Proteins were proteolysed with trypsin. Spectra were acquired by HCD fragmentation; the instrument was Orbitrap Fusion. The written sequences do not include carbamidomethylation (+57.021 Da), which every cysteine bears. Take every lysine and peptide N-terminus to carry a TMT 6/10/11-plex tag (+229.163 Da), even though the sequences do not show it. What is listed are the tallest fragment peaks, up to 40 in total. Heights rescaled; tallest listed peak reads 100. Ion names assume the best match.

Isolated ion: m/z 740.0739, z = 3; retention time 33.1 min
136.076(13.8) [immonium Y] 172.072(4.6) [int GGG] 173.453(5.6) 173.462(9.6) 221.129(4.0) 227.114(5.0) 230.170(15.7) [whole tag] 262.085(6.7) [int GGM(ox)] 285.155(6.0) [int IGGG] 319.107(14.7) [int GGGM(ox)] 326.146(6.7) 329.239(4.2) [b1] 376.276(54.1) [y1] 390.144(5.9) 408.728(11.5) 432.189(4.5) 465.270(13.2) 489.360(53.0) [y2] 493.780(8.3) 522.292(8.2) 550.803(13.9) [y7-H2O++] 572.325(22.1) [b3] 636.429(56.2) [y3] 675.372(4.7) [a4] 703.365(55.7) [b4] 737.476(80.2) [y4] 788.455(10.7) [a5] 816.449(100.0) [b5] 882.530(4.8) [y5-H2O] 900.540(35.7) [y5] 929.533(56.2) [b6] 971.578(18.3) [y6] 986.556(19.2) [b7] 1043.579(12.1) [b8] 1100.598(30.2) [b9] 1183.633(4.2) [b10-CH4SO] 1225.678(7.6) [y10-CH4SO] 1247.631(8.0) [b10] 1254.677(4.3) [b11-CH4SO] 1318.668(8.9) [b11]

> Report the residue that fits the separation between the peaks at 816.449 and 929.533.
The separation is 113.084, consistent with leucine or isoleucine (L/I) at residue mass 113.084.

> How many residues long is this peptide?
Residues: 16.

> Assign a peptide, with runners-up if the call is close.
- VNEMIIGGGM(ox)AYTFLK 99%